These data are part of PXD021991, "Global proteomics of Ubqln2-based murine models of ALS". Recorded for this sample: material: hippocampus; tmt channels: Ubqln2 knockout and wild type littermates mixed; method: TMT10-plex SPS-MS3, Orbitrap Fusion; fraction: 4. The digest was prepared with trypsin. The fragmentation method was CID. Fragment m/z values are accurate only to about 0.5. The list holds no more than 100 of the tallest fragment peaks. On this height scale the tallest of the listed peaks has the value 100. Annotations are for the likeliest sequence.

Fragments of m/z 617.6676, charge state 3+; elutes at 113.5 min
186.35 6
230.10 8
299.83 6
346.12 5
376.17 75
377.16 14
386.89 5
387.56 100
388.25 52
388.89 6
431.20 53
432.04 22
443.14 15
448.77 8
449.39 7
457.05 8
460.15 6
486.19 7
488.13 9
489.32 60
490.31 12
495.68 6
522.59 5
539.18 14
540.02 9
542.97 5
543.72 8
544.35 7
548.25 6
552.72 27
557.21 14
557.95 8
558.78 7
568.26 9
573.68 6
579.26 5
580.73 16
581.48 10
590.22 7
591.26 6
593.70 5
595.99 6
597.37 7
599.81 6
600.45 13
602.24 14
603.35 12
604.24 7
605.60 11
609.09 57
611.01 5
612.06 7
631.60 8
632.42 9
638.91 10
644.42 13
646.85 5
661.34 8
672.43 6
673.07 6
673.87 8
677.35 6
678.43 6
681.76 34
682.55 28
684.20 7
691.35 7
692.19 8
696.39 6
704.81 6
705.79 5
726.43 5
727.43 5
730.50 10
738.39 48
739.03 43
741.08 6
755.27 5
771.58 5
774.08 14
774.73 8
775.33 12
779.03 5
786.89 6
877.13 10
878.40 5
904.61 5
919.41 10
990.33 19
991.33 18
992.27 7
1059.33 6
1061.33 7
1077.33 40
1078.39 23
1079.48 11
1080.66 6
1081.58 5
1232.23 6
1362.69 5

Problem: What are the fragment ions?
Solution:
376.17 y1 +K[TMT6plex]
489.32 y2 +I
677.35 y4 +GM
387.56 y5++ +P
431.20 y6++ +S
552.72 y8++ +EI
580.73 y9++ +G
704.81 y11++ +FT
443.14 b5
590.22 b6 +F
691.35 b7 +T
990.33 b10 +GEI
495.68 b10++
1077.33 b11 +S
539.18 b11++
1362.69 b14 +PGM
681.76 b14++
738.39 b15++ +I
602.24 y3-H2O
377.16 y1 iso1
490.31 y2 iso1
1078.39 b11 iso1

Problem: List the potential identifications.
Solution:
1. VTNGAFTGEISPGMIK[TMT6plex] | 99%

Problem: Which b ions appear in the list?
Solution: b5, b6, b7, b10, b11, b14 and b15.